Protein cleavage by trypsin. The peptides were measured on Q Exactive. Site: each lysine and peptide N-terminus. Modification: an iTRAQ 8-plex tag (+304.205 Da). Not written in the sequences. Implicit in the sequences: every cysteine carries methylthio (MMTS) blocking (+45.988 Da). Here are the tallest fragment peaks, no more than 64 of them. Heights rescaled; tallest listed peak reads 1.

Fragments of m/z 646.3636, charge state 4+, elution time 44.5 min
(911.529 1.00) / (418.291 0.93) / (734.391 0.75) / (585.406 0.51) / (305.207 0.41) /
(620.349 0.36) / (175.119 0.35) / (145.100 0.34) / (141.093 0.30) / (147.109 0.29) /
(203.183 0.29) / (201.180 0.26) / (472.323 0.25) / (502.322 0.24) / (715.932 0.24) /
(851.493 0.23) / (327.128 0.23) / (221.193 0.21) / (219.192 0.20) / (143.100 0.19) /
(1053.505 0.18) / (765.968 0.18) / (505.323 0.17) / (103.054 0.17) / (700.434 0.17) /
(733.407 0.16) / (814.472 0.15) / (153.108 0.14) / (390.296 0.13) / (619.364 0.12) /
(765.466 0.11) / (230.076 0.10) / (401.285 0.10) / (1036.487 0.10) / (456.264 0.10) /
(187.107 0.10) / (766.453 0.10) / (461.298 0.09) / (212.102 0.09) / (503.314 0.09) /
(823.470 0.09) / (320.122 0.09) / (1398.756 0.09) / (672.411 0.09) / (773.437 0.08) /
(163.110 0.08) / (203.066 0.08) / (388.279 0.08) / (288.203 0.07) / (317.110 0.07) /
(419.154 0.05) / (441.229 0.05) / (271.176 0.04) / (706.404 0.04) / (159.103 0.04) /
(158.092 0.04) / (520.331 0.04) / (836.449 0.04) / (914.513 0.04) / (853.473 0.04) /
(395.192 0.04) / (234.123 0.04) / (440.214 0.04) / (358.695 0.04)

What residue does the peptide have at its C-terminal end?
That is arginine (R).

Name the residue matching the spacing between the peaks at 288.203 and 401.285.
Between the peaks lies a gap of 113.082, matching leucine or isoleucine (L/I), for which the residue mass is 113.084.

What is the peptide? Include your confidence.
{"ISDNFGDVSKPNDIALLR": "firm"}

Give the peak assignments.
- y1, 175.12
- y2, 288.20
- y3, 401.29
- y4, 472.32
- y5, 585.41
- y6, 700.43
- y7, 814.47
- y8, 911.53
- y8 2+, 456.26
- y9 2+, 672.41
- y10 2+, 715.93
- y11 2+, 765.47
- y13 2+, 851.49
- b1, 418.29
- b2, 505.32
- b3, 620.35
- b4, 734.39
- b7, 1053.51
- b10 2+, 836.45
- y1-NH3, 158.09
- y2-NH3, 271.18
- b7-NH3, 1036.49
- a1, 390.30
- a4, 706.40
- internal-VS, 187.11
- internal-SD, 203.07
- internal-PN, 212.10
- internal-DN, 230.08
- internal-SDN, 317.11
- internal-FGD, 320.12
- internal-PND, 327.13
- internal-PNDI, 440.21
- y11 2+ M+1, 765.97

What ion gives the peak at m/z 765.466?
The m/z 765.466 peak is y11 2+, meaning the last 11 residues (VSKPNDIALLR), charge 2+.

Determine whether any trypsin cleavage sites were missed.
None.